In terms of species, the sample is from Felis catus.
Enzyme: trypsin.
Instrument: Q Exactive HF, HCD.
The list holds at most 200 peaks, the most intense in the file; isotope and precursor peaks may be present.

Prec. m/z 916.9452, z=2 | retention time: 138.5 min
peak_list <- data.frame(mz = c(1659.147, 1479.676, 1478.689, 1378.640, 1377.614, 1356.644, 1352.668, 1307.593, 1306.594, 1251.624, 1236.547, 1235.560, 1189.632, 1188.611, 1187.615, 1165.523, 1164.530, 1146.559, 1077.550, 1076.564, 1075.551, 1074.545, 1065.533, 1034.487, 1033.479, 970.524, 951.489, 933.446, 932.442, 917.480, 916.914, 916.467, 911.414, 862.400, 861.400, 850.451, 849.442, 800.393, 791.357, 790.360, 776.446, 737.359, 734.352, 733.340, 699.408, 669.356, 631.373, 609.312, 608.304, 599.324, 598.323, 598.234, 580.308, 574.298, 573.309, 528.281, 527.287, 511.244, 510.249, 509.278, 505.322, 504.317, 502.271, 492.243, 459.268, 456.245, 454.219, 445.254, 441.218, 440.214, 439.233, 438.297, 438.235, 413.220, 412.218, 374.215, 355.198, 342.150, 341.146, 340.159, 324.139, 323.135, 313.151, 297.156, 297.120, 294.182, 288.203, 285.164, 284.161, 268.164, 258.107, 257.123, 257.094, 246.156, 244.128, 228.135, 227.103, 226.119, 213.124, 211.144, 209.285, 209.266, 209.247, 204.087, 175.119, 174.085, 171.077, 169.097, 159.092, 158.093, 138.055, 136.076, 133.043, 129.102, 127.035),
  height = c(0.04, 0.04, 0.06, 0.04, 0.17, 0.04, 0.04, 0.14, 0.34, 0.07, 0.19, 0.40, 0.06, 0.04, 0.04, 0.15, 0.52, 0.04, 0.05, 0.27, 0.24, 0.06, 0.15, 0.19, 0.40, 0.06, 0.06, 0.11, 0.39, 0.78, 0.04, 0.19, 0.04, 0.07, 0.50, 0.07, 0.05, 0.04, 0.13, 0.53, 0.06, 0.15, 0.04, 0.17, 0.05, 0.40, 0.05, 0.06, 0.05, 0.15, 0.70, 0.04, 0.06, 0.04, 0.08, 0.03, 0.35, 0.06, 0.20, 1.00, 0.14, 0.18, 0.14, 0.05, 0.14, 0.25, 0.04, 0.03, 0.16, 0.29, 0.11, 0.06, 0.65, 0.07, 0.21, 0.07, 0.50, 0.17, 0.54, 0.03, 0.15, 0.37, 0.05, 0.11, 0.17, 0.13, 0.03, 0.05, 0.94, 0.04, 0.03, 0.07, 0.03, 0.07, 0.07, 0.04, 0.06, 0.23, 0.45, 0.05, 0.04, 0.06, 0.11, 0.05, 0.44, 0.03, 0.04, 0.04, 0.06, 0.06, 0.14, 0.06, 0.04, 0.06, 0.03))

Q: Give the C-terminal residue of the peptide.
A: R, that is, arginine.

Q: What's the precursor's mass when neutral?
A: Take the m/z, subtract 1.00728, multiply what remains by 2, and you get 1831.876 Da.

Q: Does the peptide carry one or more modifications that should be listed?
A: Yes, it has acetylation on the N-terminus and carbamidomethylation on C14.

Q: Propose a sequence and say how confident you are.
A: {"(ac)-AVAATAAAMTAAGC(cam)AGAGAAR": "99%"}

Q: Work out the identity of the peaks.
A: Imm-C(cam) (133.043), y1-NH3+ (158.093), y1+ (175.119), b2+ (213.124), internal AAT-H2O (226.119), internal AAT (244.128), y2+ (246.156), internal AGAG (257.123), b3+ (284.161), b3+ isotope (285.164), b4+ (355.198), y4+ (374.215), b5-H2O+ (438.235), y5+ (445.254), b5+ (456.245), y6+ (502.271), b6-H2O+ (509.278), b6+ (527.287), y7+ (573.309), b7-H2O+ (580.308), b7+ (598.323), b7+ isotope (599.324), b8+ (669.356), y8+ (733.340), y9+ (790.360), y9+ isotope (791.357), b9+ (800.393), y10+ (861.400), y10+ isotope (862.400), y11+ (932.442), y11+ isotope (933.446), y12+ (1033.479), y12+ isotope (1034.487), y13+ (1164.530), y14+ (1235.560), y15+ (1306.594), y15+ isotope (1307.593), y16+ (1377.614), y17+ (1478.689)

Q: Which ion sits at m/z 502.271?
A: The ion observed at m/z 502.271 is y6+. It represents the last 6 residues (GAGAAR), charge 1+.

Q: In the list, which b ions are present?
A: b2, b3, b4, b5, b6, b7, b8 and b9.

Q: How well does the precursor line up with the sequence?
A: By calculation the m/z is 916.9407, which means an error of +4.9 ppm.

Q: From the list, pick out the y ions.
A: y1, y2, y4, y5, y6, y7, y8, y9, y10, y11, y12, y13, y14, y15, y16 and y17.